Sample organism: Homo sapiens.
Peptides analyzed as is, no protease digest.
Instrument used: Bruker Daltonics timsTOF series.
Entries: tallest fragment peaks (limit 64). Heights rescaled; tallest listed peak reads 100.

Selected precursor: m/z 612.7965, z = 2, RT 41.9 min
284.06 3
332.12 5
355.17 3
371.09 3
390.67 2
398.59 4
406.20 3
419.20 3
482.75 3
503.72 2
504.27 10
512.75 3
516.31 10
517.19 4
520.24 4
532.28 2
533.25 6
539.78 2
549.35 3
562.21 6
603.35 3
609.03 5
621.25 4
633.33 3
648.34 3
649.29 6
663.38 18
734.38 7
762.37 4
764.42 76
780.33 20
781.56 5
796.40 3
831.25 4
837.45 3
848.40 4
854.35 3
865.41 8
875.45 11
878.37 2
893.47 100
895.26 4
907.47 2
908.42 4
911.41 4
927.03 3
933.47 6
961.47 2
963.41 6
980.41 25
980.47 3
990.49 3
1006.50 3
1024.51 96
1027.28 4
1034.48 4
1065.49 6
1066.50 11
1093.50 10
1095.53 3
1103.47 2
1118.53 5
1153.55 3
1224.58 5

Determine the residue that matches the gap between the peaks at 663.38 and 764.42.
Subtraction gives 101.04, which matches the residue mass of threonine (T) (101.05).

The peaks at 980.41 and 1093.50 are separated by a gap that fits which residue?
The step is 113.09; leucine or isoleucine (L/I) has residue mass 113.08 and matches it.

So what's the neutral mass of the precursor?
The calculation (m/z − 1.00728) × 2 returns 1223.578 Da.

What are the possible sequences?
AEMETFRDIL
Confidence in the match: 0.99
Alternative assignments: nothing close

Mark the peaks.
332.12: b3
419.20: FRD internal
512.75: y8^2+
516.31: y4
520.24: TFRD internal
532.28: FRDI internal
562.21: b5
663.38: y5
764.42: y6
875.45: y7-18
893.47: y7
980.41: b8
1006.50: y8-18
1024.51: y8
1065.49: a9
1093.50: b9
1153.55: y9
1224.58: parent

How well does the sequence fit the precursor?
Computed m/z 612.8001, giving -5.9 ppm error.

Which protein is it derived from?
Ceramide transfer protein (CERT1, Q9Y5P4), residues 162 to 171.

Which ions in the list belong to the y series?
y4, y5, y6, y7, y8 and y9.

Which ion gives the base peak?
m/z 893.47 is assigned as y7, that is, the last 7 residues (ETFRDIL), charge 1+.